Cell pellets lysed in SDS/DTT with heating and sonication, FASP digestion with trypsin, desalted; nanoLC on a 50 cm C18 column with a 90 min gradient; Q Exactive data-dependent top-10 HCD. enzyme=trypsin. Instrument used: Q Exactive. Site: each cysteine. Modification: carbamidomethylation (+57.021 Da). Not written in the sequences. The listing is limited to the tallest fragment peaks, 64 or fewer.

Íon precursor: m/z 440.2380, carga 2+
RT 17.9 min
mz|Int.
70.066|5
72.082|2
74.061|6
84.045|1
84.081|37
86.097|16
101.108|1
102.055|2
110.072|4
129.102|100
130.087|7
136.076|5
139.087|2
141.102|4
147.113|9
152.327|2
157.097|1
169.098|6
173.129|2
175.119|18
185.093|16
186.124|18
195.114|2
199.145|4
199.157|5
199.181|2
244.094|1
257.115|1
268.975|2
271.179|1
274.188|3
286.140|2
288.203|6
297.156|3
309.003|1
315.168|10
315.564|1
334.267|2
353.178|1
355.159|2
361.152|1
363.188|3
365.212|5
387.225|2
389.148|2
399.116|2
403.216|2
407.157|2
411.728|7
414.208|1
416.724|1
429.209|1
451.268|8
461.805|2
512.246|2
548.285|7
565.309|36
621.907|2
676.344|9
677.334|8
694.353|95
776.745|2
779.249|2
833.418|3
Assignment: GKENYLR, 0.99
Modified residues: none | Elemental formula: C38H62N12O12 | Theoretical neutral mass: 878.4610 Da | Protein match: Elongation factor P (efp, A0A0B7GVF3) | Position in protein: 100-106 | Observed mass: 878.461 Da | Order taken from the database: none
Labelled peaks:
| m/z | ion |
|---|---|
| 84.045 | immonium E-H2O |
| 84.081 | immonium K-NH3 |
| 86.097 | immonium L/I |
| 101.108 | immonium K |
| 102.055 | immonium E |
| 136.076 | immonium Y |
| 169.098 | b2-NH3 |
| 175.119 | y1 |
| 186.124 | b2 |
| 244.094 | int EN |
| 271.179 | y2-NH3 |
| 288.203 | y2 |
| 297.156 | b3-H2O |
| 315.168 | b3 |
| 389.148 | int ENY-H2O |
| 403.216 | y6-NH3^2 |
| 407.157 | int ENY |
| 411.728 | y6^2 |
| 429.209 | b4 |
| 451.268 | y3 |
| 548.285 | y4-NH3 |
| 565.309 | y4 |
| 676.344 | y5-H2O |
| 694.353 | y5 |